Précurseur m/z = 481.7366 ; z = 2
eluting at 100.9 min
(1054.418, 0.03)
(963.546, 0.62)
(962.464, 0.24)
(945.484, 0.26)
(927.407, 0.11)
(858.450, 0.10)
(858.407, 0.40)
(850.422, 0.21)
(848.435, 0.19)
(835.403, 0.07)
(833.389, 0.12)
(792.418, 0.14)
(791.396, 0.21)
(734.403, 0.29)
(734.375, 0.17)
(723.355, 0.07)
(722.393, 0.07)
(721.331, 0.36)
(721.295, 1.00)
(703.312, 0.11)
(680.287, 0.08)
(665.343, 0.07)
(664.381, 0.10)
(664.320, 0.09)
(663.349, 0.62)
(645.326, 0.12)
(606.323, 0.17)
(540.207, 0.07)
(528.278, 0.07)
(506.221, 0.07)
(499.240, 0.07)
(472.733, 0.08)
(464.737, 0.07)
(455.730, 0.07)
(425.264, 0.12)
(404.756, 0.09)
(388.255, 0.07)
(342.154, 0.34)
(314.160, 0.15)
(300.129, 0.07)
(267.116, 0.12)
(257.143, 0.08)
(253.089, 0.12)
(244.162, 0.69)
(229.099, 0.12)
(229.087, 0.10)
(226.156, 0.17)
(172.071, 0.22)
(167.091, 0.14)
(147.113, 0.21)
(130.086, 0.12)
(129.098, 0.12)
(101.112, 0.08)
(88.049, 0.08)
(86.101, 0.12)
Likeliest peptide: NGGAGAM[Oxidation]LQK - 85%; else NGGAGSMLQK - 5%
More than one peptide fits the precursor and some of the fragments.
Modified residues: oxidation on M7
Formula: C38H67N13O14S
Calculated monoisotopic mass: 961.4651 Da
Share of listed intensity explained: 24%
Backbone bonds with an ion: 7 of 9
Order not fixed by the main ion series: A6-M7, L8-Q9
Annotated peaks for the leading candidate: 147.113 is y1; 388.255 is y3; 606.323 is y5; 663.349 is y6; 734.375 is y7; 791.396 is y8; 848.435 is y9; 172.071 is b2; 300.129 is b4; 130.086 is y1-17; 472.733 is precursor-18(2+); 962.464 is precursor

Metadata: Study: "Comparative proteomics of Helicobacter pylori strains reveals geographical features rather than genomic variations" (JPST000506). Sample conditions: organism: Helicobacter pylori. The proteins had been digested by trypsin.